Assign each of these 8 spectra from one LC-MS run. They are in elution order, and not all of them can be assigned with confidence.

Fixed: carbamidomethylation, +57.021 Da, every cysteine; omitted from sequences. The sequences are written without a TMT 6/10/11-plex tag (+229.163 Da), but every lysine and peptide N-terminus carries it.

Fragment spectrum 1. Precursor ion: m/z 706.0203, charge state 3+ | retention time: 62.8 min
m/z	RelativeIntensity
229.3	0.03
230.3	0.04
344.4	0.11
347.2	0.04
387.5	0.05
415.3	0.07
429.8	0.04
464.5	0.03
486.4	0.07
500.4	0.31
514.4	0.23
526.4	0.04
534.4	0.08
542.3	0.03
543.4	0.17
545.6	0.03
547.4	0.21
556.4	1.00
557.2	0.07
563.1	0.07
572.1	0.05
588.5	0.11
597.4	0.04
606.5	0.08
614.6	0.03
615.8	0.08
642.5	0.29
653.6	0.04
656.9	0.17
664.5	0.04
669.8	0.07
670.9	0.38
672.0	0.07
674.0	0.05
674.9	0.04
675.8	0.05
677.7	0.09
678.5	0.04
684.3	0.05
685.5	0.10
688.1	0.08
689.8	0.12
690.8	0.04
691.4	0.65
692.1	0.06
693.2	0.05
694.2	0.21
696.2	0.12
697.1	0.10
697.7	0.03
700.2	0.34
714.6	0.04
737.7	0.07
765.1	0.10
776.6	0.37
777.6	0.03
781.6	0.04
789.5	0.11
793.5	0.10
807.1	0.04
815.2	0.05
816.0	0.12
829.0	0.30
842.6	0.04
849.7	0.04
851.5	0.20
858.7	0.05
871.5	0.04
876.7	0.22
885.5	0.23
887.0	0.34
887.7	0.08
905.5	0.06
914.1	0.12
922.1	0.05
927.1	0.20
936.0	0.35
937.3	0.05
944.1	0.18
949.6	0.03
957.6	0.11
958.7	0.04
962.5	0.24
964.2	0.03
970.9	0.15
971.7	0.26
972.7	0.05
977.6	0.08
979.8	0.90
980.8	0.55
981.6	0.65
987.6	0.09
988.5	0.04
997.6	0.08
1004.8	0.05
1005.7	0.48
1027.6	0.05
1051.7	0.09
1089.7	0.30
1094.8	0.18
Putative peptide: NAAGVFSEPSESTGAITAR with a sodium ion in place of a proton (+21.982 Da); the site is not settled (fairly high)
Protein: Titin (Ttn, A2ASS6)
Interpreted peaks: y2-NH3 = 229.3 | b1 = 344.4 | a2 = 387.5 | b2 = 415.3 | y9++ = 464.5 | b3 = 486.4 | y5-NH3 = 514.4 | b4-NH3 = 526.4 | b4 = 543.4 | y11++ = 556.4 | y6 = 588.5 | b5 = 642.5 | y13++ = 664.5 | b11++ = 670.9 | p-H2O+++ = 700.2 | b12++ = 714.6 | b13++ = 765.1 | y8 = 776.6 | y8 iso1 = 777.6 | b6 = 789.5 | b14++ = 793.5 | y16++ = 816.0 | b15++ = 829.0 | y17++ = 851.5 | b7 = 876.7 | b16++ = 885.5 | y18++ = 887.0 | b17-H2O++ = 927.1 | b17++ = 936.0 | b18++ = 971.7 | a8 = 977.6 | b8-H2O = 987.6 | b8-H2O iso1 = 988.5 | b8 = 1005.7

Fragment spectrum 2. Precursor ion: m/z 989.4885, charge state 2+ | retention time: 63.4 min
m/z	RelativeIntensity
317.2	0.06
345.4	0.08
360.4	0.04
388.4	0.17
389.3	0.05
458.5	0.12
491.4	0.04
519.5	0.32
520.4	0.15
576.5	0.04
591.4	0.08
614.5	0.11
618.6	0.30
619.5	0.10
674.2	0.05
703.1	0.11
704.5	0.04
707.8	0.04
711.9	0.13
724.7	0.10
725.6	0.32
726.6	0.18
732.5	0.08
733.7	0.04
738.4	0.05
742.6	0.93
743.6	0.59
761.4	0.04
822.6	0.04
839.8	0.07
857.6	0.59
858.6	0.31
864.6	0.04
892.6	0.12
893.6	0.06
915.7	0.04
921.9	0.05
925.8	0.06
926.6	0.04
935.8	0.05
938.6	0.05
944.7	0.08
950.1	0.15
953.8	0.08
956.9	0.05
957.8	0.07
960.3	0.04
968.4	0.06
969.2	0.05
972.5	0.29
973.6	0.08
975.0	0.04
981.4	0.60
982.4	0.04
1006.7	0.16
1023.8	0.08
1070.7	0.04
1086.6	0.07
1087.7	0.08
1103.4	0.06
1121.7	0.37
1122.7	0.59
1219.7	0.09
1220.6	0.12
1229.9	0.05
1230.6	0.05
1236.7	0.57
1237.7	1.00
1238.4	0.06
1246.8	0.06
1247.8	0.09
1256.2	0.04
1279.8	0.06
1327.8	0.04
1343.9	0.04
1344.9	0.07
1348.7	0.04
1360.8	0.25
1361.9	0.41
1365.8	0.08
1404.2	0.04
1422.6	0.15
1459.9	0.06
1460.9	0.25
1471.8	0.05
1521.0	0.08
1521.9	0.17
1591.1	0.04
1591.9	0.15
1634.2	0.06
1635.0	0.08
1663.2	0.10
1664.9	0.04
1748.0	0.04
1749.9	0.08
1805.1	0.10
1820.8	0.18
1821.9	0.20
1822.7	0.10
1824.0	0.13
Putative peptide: SAMVNCNDDQGVLLGR (high)
Cleavages seen: 12 of 15
Protein: Protein-glutamine gamma-glutamyltransferase 2 (Tgm2, P21981)
Order not shown by the fragments: G11-V12, L14-R16
Interpreted peaks: b1 = 317.2 | y3 = 345.4 | a2 = 360.4 | b2 = 388.4 | b2 iso1 = 389.3 | y4 = 458.5 | a3 = 491.4 | b3 = 519.5 | b3 iso1 = 520.4 | y6 = 614.5 | b4 = 618.6 | b4 iso1 = 619.5 | a5 = 704.5 | y7-H2O = 724.7 | y7-NH3 = 725.6 | y7-NH3 iso1 = 726.6 | b5 = 732.5 | b5 iso1 = 733.7 | y7 = 742.6 | y8-H2O = 839.8 | y8 = 857.6 | y8 iso1 = 858.6 | a6 = 864.6 | b6 = 892.6 | b6 iso1 = 893.6 | b7 = 1006.7 | y10 = 1086.6 | b8 = 1121.7 | b9-NH3 = 1219.7 | b9 = 1236.7 | y11 = 1246.8 | y12-NH3 = 1343.9 | y12 = 1360.8 | y13 = 1459.9 | b12 = 1521.0

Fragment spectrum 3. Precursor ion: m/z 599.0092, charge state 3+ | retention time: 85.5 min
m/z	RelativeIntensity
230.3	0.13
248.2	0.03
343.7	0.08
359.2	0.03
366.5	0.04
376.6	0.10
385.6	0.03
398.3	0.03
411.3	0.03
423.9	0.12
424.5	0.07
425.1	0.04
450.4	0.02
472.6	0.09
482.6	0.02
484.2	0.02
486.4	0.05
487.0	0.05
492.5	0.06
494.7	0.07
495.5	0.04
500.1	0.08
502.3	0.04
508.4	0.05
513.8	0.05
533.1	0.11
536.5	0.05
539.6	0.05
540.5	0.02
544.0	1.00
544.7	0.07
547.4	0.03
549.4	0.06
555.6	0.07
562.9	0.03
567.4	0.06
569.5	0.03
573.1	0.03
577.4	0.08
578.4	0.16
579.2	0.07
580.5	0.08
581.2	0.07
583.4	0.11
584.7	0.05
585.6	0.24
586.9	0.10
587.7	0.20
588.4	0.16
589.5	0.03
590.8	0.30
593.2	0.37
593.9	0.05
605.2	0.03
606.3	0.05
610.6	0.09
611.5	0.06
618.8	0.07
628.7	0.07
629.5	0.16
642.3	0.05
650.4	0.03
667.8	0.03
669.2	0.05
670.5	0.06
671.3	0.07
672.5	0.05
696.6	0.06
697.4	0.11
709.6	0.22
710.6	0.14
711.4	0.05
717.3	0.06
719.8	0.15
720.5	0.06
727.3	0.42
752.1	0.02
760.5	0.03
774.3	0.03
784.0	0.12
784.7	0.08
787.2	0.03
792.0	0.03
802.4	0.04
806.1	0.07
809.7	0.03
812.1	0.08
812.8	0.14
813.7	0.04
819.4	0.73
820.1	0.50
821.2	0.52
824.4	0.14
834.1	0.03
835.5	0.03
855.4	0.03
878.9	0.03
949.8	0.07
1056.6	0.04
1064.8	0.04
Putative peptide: IIENLHDVAYK with a sodium ion in place of a proton (+21.982 Da) (unlocalised) (fairly high)
Protein: Cytochrome b-c1 complex subunit 2, mitochondrial (Uqcrc2, Q9DB77)
Interpreted peaks: y1 = 376.6 | y5++ = 423.9 | y2 = 539.6 | y2 iso1 = 540.5 | b7++ = 544.0 | b3 = 585.6 | p-H2O+++ = 593.2 | y3 = 610.6 | y4 = 709.6 | y10++ = 727.3 | b5 = 812.8 | b5 iso1 = 813.7 | b6 = 949.8

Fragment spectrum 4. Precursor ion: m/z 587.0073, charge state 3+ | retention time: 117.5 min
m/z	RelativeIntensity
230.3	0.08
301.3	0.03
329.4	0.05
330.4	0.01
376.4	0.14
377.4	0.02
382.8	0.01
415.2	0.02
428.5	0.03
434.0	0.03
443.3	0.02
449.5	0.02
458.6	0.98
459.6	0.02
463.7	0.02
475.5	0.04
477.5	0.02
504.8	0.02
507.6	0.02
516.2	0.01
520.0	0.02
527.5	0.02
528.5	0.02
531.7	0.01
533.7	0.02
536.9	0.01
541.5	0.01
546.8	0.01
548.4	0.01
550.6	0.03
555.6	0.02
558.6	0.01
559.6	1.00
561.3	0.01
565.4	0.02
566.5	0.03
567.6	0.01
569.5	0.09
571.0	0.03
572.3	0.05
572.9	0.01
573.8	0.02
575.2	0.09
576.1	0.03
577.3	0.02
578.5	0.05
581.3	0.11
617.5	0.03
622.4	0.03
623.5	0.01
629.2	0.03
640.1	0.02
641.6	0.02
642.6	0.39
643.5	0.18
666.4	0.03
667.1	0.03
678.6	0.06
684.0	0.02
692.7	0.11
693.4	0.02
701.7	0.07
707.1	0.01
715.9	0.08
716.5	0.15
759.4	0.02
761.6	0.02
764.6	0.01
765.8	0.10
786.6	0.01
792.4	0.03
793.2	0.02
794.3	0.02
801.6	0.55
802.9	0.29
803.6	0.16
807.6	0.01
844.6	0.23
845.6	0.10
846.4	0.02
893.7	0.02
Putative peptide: VVVDSDSLAFVK and a sodium ion in place of a proton (+21.982 Da), position not fixed by the fragments (fairly high)
Protein: Iron-sulfur cluster assembly 2 homolog, mitochondrial (Isca2, Q9DCB8)
Interpreted peaks: a1 = 301.3 | b1 = 329.4 | y1 = 376.4 | y1 iso1 = 377.4 | b2 = 428.5 | b6++ = 434.0 | y2 = 475.5 | b7++ = 477.5 | y8++ = 559.6 | b9++ = 569.5 | p-H2O+++ = 581.3 | y3 = 622.4 | y3 iso1 = 623.5 | b4 = 642.6 | b4 iso1 = 643.5 | y10++ = 666.4 | b11++ = 692.7 | y11++ = 715.9

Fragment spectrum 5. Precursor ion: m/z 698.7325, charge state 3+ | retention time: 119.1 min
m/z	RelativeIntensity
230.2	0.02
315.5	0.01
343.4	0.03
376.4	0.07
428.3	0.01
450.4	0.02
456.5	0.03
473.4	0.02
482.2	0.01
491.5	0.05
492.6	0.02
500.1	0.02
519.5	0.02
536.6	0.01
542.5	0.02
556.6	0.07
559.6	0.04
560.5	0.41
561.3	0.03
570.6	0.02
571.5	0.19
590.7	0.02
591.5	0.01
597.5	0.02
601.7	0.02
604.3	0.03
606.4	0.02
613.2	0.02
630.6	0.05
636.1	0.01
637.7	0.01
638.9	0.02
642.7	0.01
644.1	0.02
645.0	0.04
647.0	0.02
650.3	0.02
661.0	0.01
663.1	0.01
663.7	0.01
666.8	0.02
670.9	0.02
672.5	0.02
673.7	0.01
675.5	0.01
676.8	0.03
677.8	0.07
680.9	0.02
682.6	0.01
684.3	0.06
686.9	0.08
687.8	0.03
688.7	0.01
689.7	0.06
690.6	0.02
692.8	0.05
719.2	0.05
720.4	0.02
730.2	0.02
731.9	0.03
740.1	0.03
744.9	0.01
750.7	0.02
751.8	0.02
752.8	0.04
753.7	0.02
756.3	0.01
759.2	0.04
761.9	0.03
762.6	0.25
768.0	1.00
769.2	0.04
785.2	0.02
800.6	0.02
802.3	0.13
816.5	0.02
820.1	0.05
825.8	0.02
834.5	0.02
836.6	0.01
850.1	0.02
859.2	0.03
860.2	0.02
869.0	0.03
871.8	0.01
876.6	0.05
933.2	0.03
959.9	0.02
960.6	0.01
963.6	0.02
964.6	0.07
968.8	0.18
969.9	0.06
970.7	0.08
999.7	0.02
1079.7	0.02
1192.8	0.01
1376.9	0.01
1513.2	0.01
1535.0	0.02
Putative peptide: LLDAQLSTGGIVDPSK, carrying a sodium ion in place of a proton (+21.982 Da) at an undetermined site (fairly high)
Protein: Plectin (Plec, Q9QXS1)
Interpreted peaks: b1 = 343.4 | y1 = 376.4 | b2 = 456.5 | y3 = 560.5 | y3 iso1 = 561.3 | b3 = 571.5 | y10++ = 606.4 | y13++ = 762.6 | b13++ = 768.0 | y14++ = 820.1 | y15++ = 876.6 | b7 = 970.7

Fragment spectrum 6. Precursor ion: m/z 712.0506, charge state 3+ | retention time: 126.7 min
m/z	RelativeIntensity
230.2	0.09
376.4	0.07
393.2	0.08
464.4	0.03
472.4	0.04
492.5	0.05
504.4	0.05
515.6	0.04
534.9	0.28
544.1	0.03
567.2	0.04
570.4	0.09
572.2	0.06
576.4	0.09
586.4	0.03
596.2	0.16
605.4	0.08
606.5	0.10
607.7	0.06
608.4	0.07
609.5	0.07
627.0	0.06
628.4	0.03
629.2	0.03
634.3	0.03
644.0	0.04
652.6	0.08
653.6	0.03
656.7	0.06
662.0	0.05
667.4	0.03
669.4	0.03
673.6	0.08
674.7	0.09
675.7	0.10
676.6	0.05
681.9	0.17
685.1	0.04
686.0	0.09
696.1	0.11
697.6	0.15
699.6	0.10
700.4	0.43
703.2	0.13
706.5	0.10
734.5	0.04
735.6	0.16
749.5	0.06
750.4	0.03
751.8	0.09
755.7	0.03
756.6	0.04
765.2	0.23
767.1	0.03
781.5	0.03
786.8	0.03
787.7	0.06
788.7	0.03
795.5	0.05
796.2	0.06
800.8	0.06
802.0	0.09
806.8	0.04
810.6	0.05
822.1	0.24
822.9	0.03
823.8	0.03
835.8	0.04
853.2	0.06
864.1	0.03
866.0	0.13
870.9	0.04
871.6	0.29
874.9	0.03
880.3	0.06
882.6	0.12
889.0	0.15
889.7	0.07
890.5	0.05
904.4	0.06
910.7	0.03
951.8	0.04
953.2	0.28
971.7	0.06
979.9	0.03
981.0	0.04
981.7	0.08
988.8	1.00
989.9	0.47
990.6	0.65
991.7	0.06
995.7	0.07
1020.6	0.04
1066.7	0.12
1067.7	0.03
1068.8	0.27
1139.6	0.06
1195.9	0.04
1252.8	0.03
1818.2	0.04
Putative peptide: unidentified

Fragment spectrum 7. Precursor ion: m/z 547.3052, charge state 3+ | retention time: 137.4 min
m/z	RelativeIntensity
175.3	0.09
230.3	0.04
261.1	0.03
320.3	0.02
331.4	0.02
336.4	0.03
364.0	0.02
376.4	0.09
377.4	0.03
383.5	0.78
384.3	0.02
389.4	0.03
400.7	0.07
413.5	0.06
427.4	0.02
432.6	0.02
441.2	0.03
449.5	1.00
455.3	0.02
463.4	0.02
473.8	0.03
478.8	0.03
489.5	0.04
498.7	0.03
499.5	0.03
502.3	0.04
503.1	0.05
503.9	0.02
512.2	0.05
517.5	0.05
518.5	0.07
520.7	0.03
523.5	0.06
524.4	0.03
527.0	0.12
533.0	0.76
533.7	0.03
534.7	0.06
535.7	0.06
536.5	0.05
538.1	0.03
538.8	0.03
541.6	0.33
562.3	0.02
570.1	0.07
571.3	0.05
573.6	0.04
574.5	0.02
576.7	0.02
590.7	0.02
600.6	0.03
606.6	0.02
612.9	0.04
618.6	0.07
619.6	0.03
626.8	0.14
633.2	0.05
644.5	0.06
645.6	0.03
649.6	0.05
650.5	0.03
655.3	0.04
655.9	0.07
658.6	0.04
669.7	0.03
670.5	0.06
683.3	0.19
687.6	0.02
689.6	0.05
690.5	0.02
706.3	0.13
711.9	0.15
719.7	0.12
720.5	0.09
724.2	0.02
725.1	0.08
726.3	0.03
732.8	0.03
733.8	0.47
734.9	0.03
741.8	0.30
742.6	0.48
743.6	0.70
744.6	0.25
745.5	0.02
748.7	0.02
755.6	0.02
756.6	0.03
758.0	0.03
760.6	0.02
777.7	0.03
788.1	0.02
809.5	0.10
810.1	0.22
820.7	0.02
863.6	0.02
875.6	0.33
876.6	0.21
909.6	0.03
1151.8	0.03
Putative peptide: TWTAADVAAIITR plus a sodium ion in place of a proton (+21.982 Da), site not determined (fairly high)
Protein: H-2 class I histocompatibility antigen, Q10 alpha chain (H2-Q10, P01898)
Interpreted peaks: y1 = 175.3 | b1 = 331.4 | y3 = 389.4 | b6++ = 449.5 | y4 = 502.3 | b2 = 517.5 | p-H2O+++ = 541.6 | y5 = 573.6 | b3 = 618.6 | b3 iso1 = 619.6 | b10++ = 626.8 | y6 = 644.5 | y6 iso1 = 645.6 | b11++ = 683.3 | b4 = 689.6 | b4 iso1 = 690.5 | b12++ = 733.8 | b5-H2O = 742.6 | y7 = 743.6 | y7 iso1 = 744.6 | b5 = 760.6

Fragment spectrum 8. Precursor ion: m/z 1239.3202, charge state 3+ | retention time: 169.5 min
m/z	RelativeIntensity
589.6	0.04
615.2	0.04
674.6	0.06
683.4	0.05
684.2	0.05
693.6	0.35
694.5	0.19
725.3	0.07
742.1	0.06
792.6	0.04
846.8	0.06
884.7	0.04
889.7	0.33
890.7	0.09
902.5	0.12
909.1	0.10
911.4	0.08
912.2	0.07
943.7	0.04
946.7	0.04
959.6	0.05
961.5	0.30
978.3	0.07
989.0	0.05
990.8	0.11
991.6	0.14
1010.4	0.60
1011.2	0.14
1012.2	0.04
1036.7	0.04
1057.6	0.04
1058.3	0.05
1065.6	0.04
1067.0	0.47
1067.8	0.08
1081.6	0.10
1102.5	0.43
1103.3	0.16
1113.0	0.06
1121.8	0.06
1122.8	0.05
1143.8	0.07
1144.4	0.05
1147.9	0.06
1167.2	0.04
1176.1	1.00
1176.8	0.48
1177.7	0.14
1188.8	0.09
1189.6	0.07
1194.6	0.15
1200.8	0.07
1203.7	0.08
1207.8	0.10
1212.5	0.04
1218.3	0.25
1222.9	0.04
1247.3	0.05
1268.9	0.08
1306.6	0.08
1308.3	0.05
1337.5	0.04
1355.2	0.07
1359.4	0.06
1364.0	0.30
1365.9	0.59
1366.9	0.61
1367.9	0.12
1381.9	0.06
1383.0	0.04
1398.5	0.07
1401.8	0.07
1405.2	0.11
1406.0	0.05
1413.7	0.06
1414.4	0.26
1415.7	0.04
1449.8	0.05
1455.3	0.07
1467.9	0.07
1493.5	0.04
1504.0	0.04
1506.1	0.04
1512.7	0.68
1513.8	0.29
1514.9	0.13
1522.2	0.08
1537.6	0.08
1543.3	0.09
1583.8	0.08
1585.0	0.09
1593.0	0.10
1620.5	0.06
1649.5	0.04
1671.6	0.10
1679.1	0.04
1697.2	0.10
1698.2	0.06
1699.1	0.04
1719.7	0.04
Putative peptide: VEHTPDGVLWLDTQ(deam)VVLAM(ox)PYDTPVPGYK (medium)
Interpreted peaks: y4 = 693.6 | y4 iso1 = 694.5 | y6 = 889.7 | y6 iso1 = 890.7 | b14-H2O++ = 902.5 | b15++ = 961.5 | y7 = 990.8 | b16++ = 1010.4 | b17++ = 1067.0 | b18++ = 1102.5 | b19++ = 1176.1 | y9 = 1268.9 | b21++ = 1306.6 | b22++ or b10 = 1364.0 | y10 = 1365.9 | y10 iso1 = 1366.9 | y23++ or b23-H2O++ = 1405.2 | b23++ = 1414.4 | b25++ or y11 = 1512.7 | y12 = 1583.8 | y12 iso1 = 1585.0 | y13-H2O = 1679.1 | y13 = 1697.2 | y13 iso1 = 1698.2

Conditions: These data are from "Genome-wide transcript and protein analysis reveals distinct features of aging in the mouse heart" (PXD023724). The sample was taken from Mus musculus. Whole hearts lysed in SDS buffer, reduced/alkylated, methanol/chloroform precipitated, Lys-C/trypsin digested, TMT 10-plex labelled, basic reversed-phase fractionated into 24 fractions, LC-MS/MS on Orbitrap Fusion. Experimental condition: strain: Diversity Outbred; material: heart; mixed in run: 10 mice of ages 6, 12 and 18 months, both sexes. Peptides were produced with trypsin as the protease. MS/MS on Orbitrap Fusion, fragmentation by CID. MS2 resolution: low (0.5 m/z tolerance).